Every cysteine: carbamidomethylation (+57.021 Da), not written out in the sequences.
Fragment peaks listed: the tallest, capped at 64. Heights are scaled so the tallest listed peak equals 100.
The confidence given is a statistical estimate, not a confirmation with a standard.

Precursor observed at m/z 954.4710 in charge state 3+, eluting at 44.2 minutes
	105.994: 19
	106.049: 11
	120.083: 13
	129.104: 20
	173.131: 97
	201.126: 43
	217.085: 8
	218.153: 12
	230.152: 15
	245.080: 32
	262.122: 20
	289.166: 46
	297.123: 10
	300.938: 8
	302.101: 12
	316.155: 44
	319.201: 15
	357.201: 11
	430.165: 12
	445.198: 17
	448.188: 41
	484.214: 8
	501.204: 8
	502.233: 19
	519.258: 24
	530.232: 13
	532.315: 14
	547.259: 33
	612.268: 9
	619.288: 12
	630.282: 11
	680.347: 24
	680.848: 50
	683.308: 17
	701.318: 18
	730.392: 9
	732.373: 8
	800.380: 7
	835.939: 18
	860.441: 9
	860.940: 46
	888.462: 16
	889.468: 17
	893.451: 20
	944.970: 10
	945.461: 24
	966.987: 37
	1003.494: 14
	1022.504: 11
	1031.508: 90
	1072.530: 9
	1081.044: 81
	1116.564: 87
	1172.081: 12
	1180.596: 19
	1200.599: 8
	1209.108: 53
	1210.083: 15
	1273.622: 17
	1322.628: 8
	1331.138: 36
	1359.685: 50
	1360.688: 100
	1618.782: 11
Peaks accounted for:
120.083  imm F
173.131  a2
201.126  b2
217.085  int DT
218.153  y2
230.152  int TK
245.080  int DE
302.101  int DEG
316.155  b3
319.201  y3
430.165  int DEGQ
445.198  b4
484.214  b5-18
532.315  y5
612.268  b6-18
630.282  b6
683.308  b7-18
701.318  b7
835.939  y16^2
893.451  y17^2
966.987  y18^2
1022.504  y19-18^2
1031.508  y19^2
1072.530  y20-17^2
1081.044  y20^2
1116.564  y21^2
1172.081  y22-17^2
1180.596  y22^2
1200.599  y23-17^2
1209.108  y23^2
1273.622  y24^2
1322.628  b25^2
1331.138  y25^2
Suggested sequence: SLDEGQAVEFDTEEGNRGPQAVNVTKA
Confidence in the match: very high
Precursor error: +15.2 ppm
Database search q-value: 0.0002
Source protein: Cold-shock protein (RAK27_02485, A0AAW9JXU8)
Location: 40-66
Order taken from the database: S1-L2, T12-V22, N23-V24, K26-A27

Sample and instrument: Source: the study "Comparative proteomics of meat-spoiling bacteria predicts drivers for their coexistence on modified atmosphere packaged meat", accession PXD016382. Protein digestion was performed with trypsin. Spectra were acquired by HCD fragmentation; the instrument was Q Exactive HF-X.